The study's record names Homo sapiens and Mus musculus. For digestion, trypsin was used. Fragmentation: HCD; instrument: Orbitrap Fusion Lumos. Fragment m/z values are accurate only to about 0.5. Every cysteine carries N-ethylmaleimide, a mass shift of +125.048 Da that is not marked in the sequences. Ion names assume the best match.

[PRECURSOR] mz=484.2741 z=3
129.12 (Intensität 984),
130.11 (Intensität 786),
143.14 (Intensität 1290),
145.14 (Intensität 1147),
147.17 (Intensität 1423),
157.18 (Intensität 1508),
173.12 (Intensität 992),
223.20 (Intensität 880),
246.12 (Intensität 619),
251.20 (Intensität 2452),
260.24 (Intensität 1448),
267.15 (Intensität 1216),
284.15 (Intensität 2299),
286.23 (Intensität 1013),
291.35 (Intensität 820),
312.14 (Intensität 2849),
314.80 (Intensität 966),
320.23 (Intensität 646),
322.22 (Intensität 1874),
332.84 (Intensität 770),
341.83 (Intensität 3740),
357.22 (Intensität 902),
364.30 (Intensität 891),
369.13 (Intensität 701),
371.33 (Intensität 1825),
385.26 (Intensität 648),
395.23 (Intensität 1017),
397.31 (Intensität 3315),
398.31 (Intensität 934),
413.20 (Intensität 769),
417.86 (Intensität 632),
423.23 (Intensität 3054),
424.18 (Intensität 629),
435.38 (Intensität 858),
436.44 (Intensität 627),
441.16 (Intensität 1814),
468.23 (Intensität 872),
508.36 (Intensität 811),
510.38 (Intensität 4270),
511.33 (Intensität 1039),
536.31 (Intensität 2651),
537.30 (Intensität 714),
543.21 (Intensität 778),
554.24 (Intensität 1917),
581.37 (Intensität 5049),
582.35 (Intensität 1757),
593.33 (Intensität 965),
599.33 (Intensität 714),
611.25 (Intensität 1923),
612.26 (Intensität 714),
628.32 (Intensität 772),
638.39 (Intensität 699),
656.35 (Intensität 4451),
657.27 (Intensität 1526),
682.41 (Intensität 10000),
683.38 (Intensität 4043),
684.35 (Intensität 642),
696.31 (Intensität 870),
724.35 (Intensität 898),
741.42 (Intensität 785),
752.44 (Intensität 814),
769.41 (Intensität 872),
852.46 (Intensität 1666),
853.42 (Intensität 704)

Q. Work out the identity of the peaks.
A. [(147.17, "y1+ +K"), (260.24, "y2+ +I"), (397.31, "y3+ +H"), (510.38, "y4+ +L"), (581.37, "y5+ +A"), (682.41, "y6+ +T"), (341.83, "y6++"), (357.22, "b2+ +CK"), (599.33, "b4+ +EL"), (656.35, "b5+ +G"), (769.41, "b6+ +I"), (385.26, "b6++"), (129.12, "y1-H2O+"), (332.84, "y6-H2O++"), (417.86, "y8-H2O++"), (468.23, "b3-H2O+"), (638.39, "b5-H2O+"), (628.32, "a5+"), (291.35, "y5++ or b4-H2O++"), (852.46, "b7-H2O+ or y8+"), (511.33, "y4+ isotope"), (582.35, "y5+ isotope"), (657.27, "b5+ isotope"), (683.38, "y6+ isotope")]

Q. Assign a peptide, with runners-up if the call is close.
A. CKELGITALHIK, 99%

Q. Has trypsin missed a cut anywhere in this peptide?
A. Missed sites: 1, after K2.

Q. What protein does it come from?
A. Small ribosomal subunit protein uS11 (RPS14, P62263, Homo sapiens), residues 85 to 96 (shared; other genes: 1).

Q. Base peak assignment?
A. Ion y6+ is the peak at m/z 682.41: the last 6 residues (TALHIK), charge 1+.

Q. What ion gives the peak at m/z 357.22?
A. The ion at m/z 357.22 is b2+, corresponding to the first 2 residues (CK), charge 1+.